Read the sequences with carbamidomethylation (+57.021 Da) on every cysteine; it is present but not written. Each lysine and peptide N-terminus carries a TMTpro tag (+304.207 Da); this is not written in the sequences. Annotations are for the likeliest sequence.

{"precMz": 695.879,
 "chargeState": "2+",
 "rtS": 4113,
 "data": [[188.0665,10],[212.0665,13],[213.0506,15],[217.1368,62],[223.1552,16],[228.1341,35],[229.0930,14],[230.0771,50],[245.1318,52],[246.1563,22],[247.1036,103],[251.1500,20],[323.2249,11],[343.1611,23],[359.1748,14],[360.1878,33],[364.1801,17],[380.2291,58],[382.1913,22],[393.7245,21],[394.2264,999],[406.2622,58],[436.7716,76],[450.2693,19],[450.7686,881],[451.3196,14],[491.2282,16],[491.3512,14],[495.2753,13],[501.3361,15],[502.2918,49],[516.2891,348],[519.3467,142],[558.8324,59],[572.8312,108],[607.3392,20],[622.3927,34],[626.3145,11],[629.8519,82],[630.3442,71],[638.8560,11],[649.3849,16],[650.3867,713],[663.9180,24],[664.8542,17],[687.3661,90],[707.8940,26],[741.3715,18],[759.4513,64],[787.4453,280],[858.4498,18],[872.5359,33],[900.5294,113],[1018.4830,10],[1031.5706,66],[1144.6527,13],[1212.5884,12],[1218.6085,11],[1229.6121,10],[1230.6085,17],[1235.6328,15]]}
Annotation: 247.1036 [y2 +NN], 360.1878 [y3 +I], 491.2282 [y4 +M], 741.3715 [y6 +HL], 406.2622 [b1 +T], 519.3467 [b2 +I], 650.3867 [b3 +M], 787.4453 [b4 +H], 394.2264 [b4++], 900.5294 [b5 +L], 450.7686 [b5++], 1031.5706 [b6 +M], 516.2891 [b6++], 1144.6527 [b7 +I], 572.8312 [b7++], 629.8519 [b8++ +N], 229.0930 [y2-H2O], 230.0771 [y2-NH3], 343.1611 [y3-NH3], 501.3361 [b2-H2O], 491.3512 [a2], 622.3927 [a3], 759.4513 [a4], 872.5359 [a5], 687.3661 [p-NH3++], 217.1368 [int IM-CO], 223.1552 [int HL-CO], 228.1341 [int IN], 245.1318 [int IM], 251.1500 [int HL], 359.1748 [int MIN], 382.1913 [int IMH], 495.2753 [int IMHL]
Possible identities:
* TIMHLMINN: very strong
PTMs: only the fixed ones; Elemental formula: C54[13C]7H104N14[15N]2O16S2; Theoretical neutral mass: 1389.7433 Da; Intensity explained: 87%; Bond coverage: 8 of 8; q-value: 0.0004; Neutral mass: 1389.743 Da; Cleavage: one end was not made by the enzyme; Residues the ladder does not order: none

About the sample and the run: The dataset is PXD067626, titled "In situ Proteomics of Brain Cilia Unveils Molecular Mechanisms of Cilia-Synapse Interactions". The sample material stems from Mus musculus. Sample details: extract: streptavidin-enriched biotinylated proteins; fraction: fraction 10. Proteolysis: trypsin. Peptides were fragmented with HCD.